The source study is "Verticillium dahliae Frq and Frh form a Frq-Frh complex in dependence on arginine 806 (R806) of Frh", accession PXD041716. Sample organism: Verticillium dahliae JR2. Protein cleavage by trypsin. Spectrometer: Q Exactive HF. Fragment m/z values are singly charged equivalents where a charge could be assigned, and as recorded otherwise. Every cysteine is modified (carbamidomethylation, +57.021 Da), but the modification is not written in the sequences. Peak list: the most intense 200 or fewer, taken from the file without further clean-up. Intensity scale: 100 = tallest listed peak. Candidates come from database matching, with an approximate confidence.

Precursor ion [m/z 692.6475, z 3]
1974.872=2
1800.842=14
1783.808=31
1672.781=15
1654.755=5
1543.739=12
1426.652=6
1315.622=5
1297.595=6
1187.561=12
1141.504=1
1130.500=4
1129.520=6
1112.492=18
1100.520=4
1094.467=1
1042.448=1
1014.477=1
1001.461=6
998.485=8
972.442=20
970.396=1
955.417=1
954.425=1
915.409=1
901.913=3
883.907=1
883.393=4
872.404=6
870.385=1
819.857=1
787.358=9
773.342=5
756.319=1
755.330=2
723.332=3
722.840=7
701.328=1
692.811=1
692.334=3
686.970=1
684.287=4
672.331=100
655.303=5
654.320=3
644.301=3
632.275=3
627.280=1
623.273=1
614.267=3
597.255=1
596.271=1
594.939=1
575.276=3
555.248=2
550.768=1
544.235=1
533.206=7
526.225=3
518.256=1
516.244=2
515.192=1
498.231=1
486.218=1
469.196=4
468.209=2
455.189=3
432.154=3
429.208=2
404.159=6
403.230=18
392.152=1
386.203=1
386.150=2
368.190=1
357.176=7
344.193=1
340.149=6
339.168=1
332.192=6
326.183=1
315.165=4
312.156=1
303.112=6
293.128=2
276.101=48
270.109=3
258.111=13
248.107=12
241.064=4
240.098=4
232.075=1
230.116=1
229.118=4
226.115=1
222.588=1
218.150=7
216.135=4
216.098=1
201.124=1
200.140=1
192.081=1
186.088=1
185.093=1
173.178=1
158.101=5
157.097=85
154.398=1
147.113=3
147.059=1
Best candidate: [Carbamyl]-TMQEVEQSKGQDPGDANAK
ID confidence: 70%
Other possibilities: none
Peak identities: y1 (147.113), internal GQ (186.088), y2-H2O (200.140), y2-NH3 (201.124), internal QS (216.098), internal SK (216.135), y2 (218.150), internal EV (229.118), internal QE-H2O (240.098), a2 (248.107), internal QE (258.111), internal DPG (270.109), b2 (276.101), y3-NH3 (315.165), internal QSK-H2O (326.183), y3 (332.192), internal QEV-H2O (339.168), internal QSK (344.193), internal QEV (357.176), b3-H2O (386.150), y4-NH3 (386.203), y4 (403.230), b3 (404.159), internal KGQD (429.208), internal PGDAN (455.189), internal QEVE (486.218), b4-H2O (515.192), y5 (518.256), internal PGDANA (526.225), b4 (533.206), b9-NH3++ (544.235), y11++ (550.768), y6 (575.276), b5-H2O (614.267), b5 (632.275), y7-H2O (654.320), y7-NH3 (655.303), y7 (672.331), precursor-NH3+++ (686.970), y14++ (722.840), y8 (787.358), y9 (915.409), y10-H2O (954.425), y10-NH3 (955.417), y10 (972.442), y11 (1100.520), y12 (1187.561), y13-H2O (1297.595), y13 (1315.622), y14-H2O (1426.652), y15 (1543.739), y16-H2O (1654.755), y16 (1672.781), y17-NH3 (1783.808), y17 (1800.842)